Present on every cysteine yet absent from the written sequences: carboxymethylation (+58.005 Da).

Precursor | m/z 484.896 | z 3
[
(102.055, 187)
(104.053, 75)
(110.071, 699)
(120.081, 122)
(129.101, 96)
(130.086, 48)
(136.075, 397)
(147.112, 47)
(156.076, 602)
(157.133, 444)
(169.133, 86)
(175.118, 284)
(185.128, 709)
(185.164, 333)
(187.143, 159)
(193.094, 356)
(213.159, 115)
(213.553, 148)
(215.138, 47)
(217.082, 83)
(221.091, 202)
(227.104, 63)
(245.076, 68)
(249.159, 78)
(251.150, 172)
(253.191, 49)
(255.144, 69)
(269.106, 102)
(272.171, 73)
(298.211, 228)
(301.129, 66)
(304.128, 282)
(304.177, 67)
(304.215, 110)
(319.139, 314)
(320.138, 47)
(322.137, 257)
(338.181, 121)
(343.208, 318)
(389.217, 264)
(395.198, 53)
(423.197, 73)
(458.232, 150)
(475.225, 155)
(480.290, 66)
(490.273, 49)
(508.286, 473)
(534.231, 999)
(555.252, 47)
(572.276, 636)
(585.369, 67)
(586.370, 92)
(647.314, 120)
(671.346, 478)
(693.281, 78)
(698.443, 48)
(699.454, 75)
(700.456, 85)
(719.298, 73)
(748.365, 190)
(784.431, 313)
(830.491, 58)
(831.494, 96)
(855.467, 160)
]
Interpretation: LHSLGPEDEGVYH 99%
Modified residues: none
Chemical formula: C64H93N17O22
Explained intensity: 27%
Cleavages seen: 7 of 12
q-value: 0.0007
Organism: Callithrix jacchus
Precursor neutral mass: 1451.666 Da
Cleavage: one end was not made by the enzyme
Residues the ladder does not order: L1-H2, L4-G5, P6-E7, D8-E9, G10-V11
Interpreted peaks: 102.055: E immonium | 110.071: H immonium | 136.075: Y immonium | 156.076: y1 | 251.150: b2 | 301.129: y2-H2O | 319.139: y2 | 338.181: b3 | 475.225: y4 | 480.290: a5 | 490.273: b5-H2O | 508.286: b5 | 719.298: y6

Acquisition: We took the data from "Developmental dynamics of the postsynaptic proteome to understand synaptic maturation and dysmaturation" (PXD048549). Species listed for the study: Callithrix jacchus and Mus musculus. Recorded for this sample: health: normal; time: adult; extract: postsynaptic density fraction. The peptides result from digestion with trypsin. Precursors were fragmented using HCD; instrument: Q Exactive HF-X.